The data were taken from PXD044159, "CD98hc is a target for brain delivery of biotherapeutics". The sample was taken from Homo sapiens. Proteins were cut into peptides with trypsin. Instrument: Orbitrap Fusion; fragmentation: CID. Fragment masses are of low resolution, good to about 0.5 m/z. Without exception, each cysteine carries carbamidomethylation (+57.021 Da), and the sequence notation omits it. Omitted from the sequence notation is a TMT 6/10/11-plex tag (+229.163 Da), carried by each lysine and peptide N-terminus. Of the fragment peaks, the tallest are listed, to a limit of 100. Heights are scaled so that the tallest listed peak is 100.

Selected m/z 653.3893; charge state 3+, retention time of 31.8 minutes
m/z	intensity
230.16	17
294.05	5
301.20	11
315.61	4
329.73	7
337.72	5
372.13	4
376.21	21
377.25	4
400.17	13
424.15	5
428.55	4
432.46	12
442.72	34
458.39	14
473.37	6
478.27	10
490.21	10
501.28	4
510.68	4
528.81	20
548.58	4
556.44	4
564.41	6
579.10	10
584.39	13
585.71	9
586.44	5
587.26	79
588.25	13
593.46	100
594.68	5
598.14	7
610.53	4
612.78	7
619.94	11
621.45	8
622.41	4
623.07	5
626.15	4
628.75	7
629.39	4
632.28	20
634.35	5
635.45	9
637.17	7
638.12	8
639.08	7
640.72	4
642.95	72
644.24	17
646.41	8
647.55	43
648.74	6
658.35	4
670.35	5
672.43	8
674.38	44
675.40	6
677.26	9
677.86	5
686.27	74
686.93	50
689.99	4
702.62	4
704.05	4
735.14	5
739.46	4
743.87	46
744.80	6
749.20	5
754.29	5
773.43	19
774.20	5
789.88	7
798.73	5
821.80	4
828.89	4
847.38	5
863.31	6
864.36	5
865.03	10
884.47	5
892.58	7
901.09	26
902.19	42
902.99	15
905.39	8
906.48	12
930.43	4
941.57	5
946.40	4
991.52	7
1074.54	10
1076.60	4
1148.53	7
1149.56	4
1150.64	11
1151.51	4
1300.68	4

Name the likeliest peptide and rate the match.
1. AKPEATEVSPNK (0.99)

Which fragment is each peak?
b1 301.20
y1 376.21
y1 iso1 377.25
b4 2+ 442.72
b5 2+ 478.27
y2 490.21
b6 2+ or y8-H2O 2+ 528.81
b7-H2O 2+ 584.39
y3 587.26
y3 iso1 588.25
b7 2+ 593.46
b8 2+ 642.95
precursor-H2O 3+ 647.55
b2 658.35
y4 674.38
y4 iso1 675.40
b9-H2O 2+ 677.26
b9 2+ 686.27
y5 773.43
b4 884.47
y8 1074.54
y10 1300.68

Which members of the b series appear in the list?
b1, b2, b4, b5, b7, b8 and b9.

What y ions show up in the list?
y1, y2, y3, y4, y5, y8 and y10.

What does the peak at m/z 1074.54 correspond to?
The ion y8 gives the peak at m/z 1074.54; it corresponds to the last 8 residues (ATEVSPNK), charge 1+.

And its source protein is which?
Basal cell adhesion molecule (BCAM, P50895), residues 145 to 156.